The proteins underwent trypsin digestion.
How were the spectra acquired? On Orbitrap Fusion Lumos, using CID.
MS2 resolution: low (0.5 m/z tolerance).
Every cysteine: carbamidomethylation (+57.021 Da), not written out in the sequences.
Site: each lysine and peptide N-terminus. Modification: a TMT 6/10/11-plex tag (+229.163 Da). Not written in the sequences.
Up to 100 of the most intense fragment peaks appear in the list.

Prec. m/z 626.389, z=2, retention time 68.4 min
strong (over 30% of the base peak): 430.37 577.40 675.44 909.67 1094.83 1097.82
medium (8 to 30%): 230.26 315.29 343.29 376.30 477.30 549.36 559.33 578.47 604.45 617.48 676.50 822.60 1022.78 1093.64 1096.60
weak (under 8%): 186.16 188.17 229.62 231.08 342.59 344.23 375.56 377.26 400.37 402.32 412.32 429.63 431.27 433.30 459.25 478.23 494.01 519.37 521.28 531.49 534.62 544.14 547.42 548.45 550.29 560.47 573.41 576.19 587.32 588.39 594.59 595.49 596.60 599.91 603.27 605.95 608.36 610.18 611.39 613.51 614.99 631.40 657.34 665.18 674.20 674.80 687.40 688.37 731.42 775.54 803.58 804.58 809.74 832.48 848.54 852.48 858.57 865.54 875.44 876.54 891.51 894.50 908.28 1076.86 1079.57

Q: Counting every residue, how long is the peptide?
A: Length: 7 residues.

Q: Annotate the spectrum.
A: [(376.30, "y1"), (477.30, "y2"), (675.44, "y4"), (822.60, "y5"), (909.67, "y6"), (343.29, "b1"), (430.37, "b2"), (577.40, "b3"), (775.54, "b5"), (876.54, "b6"), (891.51, "y6-H2O"), (412.32, "b2-H2O"), (559.33, "b3-H2O"), (315.29, "a1"), (402.32, "a2"), (549.36, "a3"), (617.48, "prec-H2O++"), (377.26, "y1 isotope"), (431.27, "b2 isotope"), (478.23, "y2 isotope"), (676.50, "y4 isotope")]

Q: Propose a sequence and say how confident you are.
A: LSFPTTK - high, 99%

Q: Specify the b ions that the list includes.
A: b1, b2, b3, b5 and b6.

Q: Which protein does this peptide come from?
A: Hemoglobin subunit alpha (HBA1, P69905), residues 35 to 41; it is shared, with other genes numbering 1.

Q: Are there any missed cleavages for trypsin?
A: It has none.